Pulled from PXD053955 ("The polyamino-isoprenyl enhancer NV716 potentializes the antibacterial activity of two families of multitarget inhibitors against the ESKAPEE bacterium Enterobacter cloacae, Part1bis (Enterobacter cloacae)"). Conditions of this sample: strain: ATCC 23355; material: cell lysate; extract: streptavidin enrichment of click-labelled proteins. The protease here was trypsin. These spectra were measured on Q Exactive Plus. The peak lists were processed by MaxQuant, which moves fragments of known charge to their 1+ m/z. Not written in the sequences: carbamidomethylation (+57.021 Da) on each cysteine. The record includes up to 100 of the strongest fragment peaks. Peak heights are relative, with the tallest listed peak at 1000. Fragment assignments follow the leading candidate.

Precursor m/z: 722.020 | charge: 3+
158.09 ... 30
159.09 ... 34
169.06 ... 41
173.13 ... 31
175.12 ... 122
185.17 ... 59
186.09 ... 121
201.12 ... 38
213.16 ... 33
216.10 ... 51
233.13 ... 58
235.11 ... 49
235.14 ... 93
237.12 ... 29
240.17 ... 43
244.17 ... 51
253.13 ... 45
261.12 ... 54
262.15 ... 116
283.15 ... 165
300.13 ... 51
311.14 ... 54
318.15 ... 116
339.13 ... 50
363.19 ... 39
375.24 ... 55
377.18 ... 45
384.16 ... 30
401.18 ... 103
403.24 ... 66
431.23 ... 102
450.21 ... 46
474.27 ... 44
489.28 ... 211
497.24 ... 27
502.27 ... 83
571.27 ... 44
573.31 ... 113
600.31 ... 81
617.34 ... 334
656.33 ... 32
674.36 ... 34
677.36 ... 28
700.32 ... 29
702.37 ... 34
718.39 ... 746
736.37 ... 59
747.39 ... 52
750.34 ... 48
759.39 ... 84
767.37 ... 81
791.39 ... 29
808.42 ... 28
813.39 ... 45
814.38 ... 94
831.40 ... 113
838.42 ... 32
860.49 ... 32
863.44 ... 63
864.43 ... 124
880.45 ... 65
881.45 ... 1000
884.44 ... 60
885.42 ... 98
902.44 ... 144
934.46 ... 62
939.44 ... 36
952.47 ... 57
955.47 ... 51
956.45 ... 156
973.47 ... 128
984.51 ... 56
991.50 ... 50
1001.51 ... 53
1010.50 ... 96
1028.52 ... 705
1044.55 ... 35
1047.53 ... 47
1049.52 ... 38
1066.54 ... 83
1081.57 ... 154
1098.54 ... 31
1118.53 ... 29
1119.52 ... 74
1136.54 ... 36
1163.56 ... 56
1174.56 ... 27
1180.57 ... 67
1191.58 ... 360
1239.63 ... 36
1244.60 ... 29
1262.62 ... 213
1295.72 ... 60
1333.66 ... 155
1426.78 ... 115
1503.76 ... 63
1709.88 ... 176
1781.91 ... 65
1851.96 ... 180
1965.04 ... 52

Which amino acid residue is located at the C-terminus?
Arginine, symbol R.

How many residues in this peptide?
19 residues long.

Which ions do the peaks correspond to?
y1 +R (175.12); y2 +S (262.15); y3 +L (375.24); y4 +N (489.28); y5 +Q (617.34); y6 +T (718.39); y7 +Y (881.45); y8 +F (1028.52); y9 +Y (1191.58); y10 +A (1262.62); y11 +A (1333.66); y13 +GL (1503.76); b2 +AN (186.09); b3 +N (300.13); b4 +T (401.18); b8 (831.40); b9 +A (902.44); b10 +A (973.47); b11 +Y (1136.54); y5-NH3 (600.31); y7-H2O (863.44); y7-NH3 (864.43); y8-H2O (1010.50); y9-NH3 (1174.56); y10-H2O (1244.60); b2-NH3 (169.06); b4-NH3 (384.16); b8-H2O (813.39); b8-NH3 (814.38); b9-NH3 (885.42); b10-H2O (955.47); b10-NH3 (956.45); b11-H2O (1118.53); b11-NH3 (1119.52); a2 (158.09); internal-LS-CO (173.13); internal-LS (201.12); internal-NT (216.10); internal-PY-CO (233.13); internal-AY (235.11); internal-PY (261.12); internal-YF-CO (283.15); internal-YF (311.14); internal-PYG (318.15); internal-PYGL (431.23); internal-PYGLA (502.27); internal-PYGLAA (573.31)

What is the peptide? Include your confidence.
ANNTPYGLAAYFYTQNLSR (secure)